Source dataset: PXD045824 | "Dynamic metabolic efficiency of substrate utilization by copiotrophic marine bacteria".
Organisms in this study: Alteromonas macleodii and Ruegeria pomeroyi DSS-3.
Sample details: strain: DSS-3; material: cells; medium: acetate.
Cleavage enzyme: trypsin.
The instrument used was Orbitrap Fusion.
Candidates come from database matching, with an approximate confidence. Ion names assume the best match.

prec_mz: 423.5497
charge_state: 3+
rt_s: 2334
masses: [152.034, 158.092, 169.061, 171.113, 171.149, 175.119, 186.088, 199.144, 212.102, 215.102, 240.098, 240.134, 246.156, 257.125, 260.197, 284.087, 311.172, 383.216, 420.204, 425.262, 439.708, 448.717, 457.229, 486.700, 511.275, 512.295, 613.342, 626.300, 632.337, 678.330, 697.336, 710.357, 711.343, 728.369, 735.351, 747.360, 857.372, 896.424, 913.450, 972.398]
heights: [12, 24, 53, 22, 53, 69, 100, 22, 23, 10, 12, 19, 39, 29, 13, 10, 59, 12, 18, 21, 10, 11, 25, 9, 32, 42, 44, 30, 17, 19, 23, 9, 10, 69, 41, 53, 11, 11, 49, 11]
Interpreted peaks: a2 158.09, b2-17 169.06, int AV 171.11, y1 175.12, b2 186.09, b3-17 240.10, b3 257.13, y7-17^2+ 420.20, y3 425.26, y8-17^2+ 448.72, y8^2+ 457.23, y4 512.30, y5 613.34, y6-18 710.36, y6-17 711.34, y6 728.37, y8-17 896.42, y8 913.45
Best hit: ANAVGQDTSLHR - 99%
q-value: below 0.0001
From protein: Copper-translocating P-type ATPase (SPO3520, Q5LMP3)
Stretches of unproven order: A1-N2, G5-Q6, L10-H11